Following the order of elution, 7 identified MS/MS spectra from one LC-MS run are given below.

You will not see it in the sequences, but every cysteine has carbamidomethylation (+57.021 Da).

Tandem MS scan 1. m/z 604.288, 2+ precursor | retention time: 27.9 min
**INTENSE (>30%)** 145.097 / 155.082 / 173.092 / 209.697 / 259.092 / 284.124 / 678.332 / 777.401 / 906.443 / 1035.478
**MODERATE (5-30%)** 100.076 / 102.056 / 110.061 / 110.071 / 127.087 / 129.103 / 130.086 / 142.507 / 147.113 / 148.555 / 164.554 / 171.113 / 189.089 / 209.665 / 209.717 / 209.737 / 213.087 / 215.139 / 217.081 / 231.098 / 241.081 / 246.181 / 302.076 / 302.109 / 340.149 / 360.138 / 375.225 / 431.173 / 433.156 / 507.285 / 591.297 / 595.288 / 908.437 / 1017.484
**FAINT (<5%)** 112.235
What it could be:
  ATEEVSSEEVK (confidence 0.99)
Peak labels:
immonium E: 102.056
y1-H2O: 129.103
y1-NH3: 130.086
a2: 145.097
y1: 147.113
b2-H2O: 155.082
b2: 173.092
internal SE-CO: 189.089
internal TE-H2O: 213.087
internal SE: 217.081
internal TE: 231.098
internal EE-H2O: 241.081
y2: 246.181
internal EE: 259.092
b3-H2O: 284.124
internal TEE: 360.138
y3: 375.225
b4: 431.173
internal SSEE: 433.156
y5: 591.297
p-H2O++: 595.288
y6: 678.332
y7: 777.401
y8: 906.443
y9-H2O: 1017.484
y9: 1035.478

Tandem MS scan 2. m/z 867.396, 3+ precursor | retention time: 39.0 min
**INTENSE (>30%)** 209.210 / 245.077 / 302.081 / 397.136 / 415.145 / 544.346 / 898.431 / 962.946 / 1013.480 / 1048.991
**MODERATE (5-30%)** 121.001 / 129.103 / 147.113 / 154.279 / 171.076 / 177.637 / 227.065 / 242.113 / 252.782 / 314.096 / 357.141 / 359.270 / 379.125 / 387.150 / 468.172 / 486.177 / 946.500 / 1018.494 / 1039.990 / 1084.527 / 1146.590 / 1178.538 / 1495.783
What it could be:
  EDSTAATESNSHSHSLEASDGQIVK (confidence 0.90)
Protein's organism: Arabidopsis thaliana
Peak labels:
y1-H2O: 129.103
y1: 147.113
b2-H2O: 227.065
b2: 245.077
b3-H2O: 314.096
y3: 359.270
b4-H2O: 415.145
b5-H2O: 486.177
y5: 544.346
y17++: 898.431
y9: 946.500
y18++: 962.946
y19++: 1013.480
y20-H2O++: 1039.990
y20++: 1048.991
y21++: 1084.527
y11: 1146.590
y23++: 1178.538

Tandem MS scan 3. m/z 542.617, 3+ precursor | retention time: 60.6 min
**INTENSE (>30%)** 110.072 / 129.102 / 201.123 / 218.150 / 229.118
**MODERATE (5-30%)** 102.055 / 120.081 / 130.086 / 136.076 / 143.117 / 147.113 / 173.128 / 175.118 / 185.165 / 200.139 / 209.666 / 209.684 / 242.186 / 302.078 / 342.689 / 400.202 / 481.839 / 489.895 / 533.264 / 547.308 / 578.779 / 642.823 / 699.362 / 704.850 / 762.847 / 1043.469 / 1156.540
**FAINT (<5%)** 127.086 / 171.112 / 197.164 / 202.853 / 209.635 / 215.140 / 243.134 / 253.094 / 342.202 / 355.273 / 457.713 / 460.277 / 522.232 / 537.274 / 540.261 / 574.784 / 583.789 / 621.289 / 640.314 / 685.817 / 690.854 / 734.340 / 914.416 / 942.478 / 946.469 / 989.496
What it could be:
  DILKIEDDHSLEAK (confidence 0.99)
Peak labels:
immonium E: 102.055
immonium H: 110.072
y1-H2O: 129.102
y1-NH3: 130.086
y1: 147.113
y2-H2O: 200.139
a2: 201.123
internal IE-CO: 215.140
y2: 218.150
b2: 229.118
internal LK: 242.186
internal IE: 243.134
internal DH: 253.094
b3: 342.202
y6++: 342.689
internal ILK: 355.273
y7++: 400.202
y8++: 457.713
y4: 460.277
y9++: 522.232
y5: 547.308
b10-H2O++: 574.784
y10++: 578.779
b10++: 583.789
y11++: 642.823
y12-NH3++: 690.854
y12++: 699.362
b12++: 704.850
y8: 914.416
b8: 942.478
y9: 1043.469
y10: 1156.540

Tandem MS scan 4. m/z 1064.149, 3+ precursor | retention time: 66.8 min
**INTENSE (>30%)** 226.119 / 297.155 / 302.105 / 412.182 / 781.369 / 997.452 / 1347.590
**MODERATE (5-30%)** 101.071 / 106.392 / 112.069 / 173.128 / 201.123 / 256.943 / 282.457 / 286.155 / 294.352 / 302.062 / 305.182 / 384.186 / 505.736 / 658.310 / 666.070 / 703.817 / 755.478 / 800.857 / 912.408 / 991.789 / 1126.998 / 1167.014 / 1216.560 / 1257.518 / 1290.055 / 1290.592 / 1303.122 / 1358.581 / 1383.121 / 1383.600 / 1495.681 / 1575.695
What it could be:
  ISPQADFVNSDSTVENKTETDMPSYEASK (confidence 0.90)
Peak labels:
immonium Q: 101.071
a2: 173.128
b2: 201.123
internal PQA: 297.155
y3: 305.182
internal SPQA: 384.186
internal PQAD: 412.182
y7: 781.369
y14++: 800.857
y8: 912.408
y27+++: 997.452
y21++: 1167.014
y22++: 1216.560
y11: 1257.518
y23++: 1290.055
y24++: 1347.590
y12: 1358.581
y25++: 1383.121
y27++: 1495.681

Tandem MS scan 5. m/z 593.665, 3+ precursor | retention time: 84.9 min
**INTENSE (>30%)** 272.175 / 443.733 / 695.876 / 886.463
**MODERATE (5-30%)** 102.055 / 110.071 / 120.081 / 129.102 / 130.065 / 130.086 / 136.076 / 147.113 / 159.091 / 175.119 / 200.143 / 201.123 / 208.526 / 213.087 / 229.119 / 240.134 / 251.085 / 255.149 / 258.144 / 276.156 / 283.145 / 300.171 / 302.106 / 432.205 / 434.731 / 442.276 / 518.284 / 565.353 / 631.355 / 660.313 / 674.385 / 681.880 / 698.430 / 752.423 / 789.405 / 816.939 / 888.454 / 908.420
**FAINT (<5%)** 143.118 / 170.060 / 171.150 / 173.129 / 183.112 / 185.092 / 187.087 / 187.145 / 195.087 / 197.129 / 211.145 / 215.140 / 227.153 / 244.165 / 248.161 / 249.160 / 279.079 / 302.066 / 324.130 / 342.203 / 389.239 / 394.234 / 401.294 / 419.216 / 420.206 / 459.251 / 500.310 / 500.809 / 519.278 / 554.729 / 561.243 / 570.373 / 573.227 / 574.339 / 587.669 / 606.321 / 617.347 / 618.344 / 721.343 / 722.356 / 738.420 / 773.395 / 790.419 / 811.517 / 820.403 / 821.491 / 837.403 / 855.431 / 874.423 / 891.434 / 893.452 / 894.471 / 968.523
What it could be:
  RRPYTLVLFDEIEK (confidence 0.99)
Peak labels:
immonium E: 102.055
immonium F: 120.081
y1-H2O: 129.102
y1-NH3: 130.086
immonium Y: 136.076
y1: 147.113
y2-H2O: 258.144
y2: 276.156
y3: 389.239
b6++: 394.234
b8++: 500.310
b8++ isotope: 500.809
y4: 518.284
p-H2O+++: 587.669
b10++: 631.355
b5: 674.385
b11++: 695.876
b12++: 752.423
b13++: 816.939
y7: 893.452

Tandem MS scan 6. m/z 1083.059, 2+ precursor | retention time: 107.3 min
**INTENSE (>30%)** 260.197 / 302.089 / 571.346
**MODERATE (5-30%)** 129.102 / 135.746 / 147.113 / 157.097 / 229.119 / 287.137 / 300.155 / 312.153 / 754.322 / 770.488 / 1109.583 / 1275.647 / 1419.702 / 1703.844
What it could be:
  IDALNSYINSDFQIPVDIK (confidence 0.90)
Peak labels:
y1-H2O: 129.102
y1: 147.113
b2: 229.119
y2: 260.197
b3: 300.155
internal PVD: 312.153
y5: 571.346
y11: 1275.647

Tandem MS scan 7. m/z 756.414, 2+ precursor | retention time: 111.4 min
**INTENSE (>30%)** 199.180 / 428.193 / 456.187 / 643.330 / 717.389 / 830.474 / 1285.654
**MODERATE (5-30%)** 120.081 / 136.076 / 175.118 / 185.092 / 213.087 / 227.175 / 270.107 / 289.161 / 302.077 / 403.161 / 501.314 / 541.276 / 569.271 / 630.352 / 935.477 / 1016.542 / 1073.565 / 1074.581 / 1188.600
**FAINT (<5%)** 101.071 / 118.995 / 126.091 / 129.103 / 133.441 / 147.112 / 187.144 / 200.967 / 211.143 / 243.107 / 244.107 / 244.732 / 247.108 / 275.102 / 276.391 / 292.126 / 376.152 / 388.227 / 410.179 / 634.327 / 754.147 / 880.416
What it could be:
  LLPDGWISELVNR (confidence 0.99)
Peak labels:
y1: 175.118
internal PD-CO: 185.092
a2: 199.180
internal LP: 211.143
internal PD: 213.087
b2: 227.175
internal GW: 244.107
internal PDG: 270.107
y2: 289.161
y3: 388.227
internal PDGW: 456.187
y4: 501.314
internal PDGWI: 569.271
y5: 630.352
y11-H2O++: 634.327
y11++: 643.330
y6: 717.389
y7: 830.474
y8: 1016.542
y9: 1073.565
y10: 1188.600
y11: 1285.654

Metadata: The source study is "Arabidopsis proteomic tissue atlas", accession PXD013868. The sample was prepared from Arabidopsis thaliana. The sample: strain: Columbia-0; genotype: wild type. Proteins were proteolysed with trypsin. How were the spectra acquired? On Q Exactive HF, using HCD.